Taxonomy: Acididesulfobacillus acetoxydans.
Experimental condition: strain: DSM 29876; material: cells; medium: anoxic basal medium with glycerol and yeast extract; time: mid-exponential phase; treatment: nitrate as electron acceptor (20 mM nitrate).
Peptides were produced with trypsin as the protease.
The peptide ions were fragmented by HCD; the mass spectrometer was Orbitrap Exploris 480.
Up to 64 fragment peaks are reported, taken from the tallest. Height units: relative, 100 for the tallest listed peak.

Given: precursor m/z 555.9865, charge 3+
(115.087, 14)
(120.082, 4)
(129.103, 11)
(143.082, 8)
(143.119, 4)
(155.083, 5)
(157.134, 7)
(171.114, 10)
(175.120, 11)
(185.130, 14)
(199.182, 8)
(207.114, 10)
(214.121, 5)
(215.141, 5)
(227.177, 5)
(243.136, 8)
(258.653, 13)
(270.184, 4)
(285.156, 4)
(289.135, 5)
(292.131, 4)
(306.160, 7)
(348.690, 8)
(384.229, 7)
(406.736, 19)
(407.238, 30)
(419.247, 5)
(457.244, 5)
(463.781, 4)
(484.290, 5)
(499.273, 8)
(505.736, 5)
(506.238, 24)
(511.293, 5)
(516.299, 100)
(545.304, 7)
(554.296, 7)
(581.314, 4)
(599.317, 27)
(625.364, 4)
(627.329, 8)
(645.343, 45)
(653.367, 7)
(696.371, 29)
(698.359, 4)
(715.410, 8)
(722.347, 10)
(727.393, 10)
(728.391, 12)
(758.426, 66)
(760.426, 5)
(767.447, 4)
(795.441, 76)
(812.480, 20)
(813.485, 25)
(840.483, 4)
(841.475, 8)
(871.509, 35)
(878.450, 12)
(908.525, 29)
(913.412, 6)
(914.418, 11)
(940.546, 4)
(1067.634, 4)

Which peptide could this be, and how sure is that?
AAAAKADPVILEPIMR (99%)

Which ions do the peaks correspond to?
516.299 y4 | 795.441 b9 | 758.426 y6 | 645.343 y5 | 871.509 y7 | 696.371 b8 | 908.525 b10 | 599.317 b7 | 115.087 a2 | 258.653 y4(2+) | 175.120 y1 | 199.182 internal IL-CO | 143.082 b2 | 627.329 y5-H2O | 499.273 y4-NH3 | 348.690 b8(2+) | 243.136 internal LE | 306.160 y2 | 215.141 internal LE-CO | 227.177 internal IL | 484.290 b6 | 289.135 y2-NH3 | 419.247 y3 | 214.121 b3 | 1067.634 y9 | 767.447 a9 | 285.156 b4

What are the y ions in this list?
y1, y2, y3, y4, y5, y6, y7 and y9.